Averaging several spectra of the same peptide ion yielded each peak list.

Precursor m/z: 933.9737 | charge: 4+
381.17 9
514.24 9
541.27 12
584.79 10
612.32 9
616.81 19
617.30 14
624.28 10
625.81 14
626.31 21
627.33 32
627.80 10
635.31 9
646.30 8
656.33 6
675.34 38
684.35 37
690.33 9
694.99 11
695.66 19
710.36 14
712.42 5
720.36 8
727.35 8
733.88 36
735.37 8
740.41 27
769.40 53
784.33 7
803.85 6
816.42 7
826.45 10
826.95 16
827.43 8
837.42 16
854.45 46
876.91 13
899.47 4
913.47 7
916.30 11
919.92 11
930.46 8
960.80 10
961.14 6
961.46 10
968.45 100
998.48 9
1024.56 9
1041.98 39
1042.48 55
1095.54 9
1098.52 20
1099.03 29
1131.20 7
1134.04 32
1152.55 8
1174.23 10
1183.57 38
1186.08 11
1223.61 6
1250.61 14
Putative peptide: VLEEGVLNPESTVVAIFPSPMHYAGPTEVQWHAK, very likely
Modified residues: none | Explained intensity: 53%
Peak annotations:
514.24  int PESTV
541.27  y4
612.32  y11^2
627.33  b6
694.99  y18^3
712.42  a7
740.41  b7
826.45  a8
837.42  b8-17
854.45  b8
919.92  y16^2
968.45  y17^2
998.48  y8
1041.98  y18^2
1042.48  y18^2 iso1
1095.54  y9
1098.52  y19^2
1099.03  y19^2 iso1
1131.20  y31^3
1134.04  y20^2
1152.55  y10
1174.23  y32^3
1183.57  y21^2
1223.61  y11
1250.61  b12-18

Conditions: The analysed material came from Zea mays. Method used for fragmentation: CID.